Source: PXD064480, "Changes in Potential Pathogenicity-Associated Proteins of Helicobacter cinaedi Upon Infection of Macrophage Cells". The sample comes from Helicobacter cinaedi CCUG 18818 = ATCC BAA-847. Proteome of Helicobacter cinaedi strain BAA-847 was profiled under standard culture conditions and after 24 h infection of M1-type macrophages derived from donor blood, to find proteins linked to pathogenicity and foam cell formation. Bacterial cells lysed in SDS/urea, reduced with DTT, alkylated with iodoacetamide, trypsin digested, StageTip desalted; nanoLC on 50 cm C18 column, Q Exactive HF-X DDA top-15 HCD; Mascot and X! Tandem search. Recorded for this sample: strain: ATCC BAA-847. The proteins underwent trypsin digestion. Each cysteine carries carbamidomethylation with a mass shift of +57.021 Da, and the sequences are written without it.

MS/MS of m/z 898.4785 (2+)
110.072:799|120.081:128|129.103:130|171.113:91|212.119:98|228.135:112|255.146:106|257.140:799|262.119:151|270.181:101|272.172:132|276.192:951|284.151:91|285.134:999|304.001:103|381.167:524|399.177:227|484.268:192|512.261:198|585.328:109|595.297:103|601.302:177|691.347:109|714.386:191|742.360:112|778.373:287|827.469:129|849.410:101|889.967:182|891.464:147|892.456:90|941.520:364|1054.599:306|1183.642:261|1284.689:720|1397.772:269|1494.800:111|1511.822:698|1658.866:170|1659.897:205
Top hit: HFNITEINLLTNNPR (high)
Modifications: none
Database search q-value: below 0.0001
Protein: GTP cyclohydrolase-2 (ribA, A0AAI8QH41)
Location: 142-156
Peaks accounted for: 285.134 b2, 110.072 Imm-H, 257.140 a2, 1284.689 y11, 1511.822 y13, 381.167 b3-H2O, 941.520 y8, 1054.599 y9, 1397.772 y12, 1183.642 y10, 399.177 b3, 512.261 b4, 484.268 a4, 714.386 y6, 889.967 precursor-NH3²⁺, 601.302 y5, 262.119 int. FN, 272.172 y2, 827.469 y7, 120.081 Imm-F, 228.135 int. NI, 1494.800 y13-NH3, 255.146 y2-NH3, 595.297 b5-H2O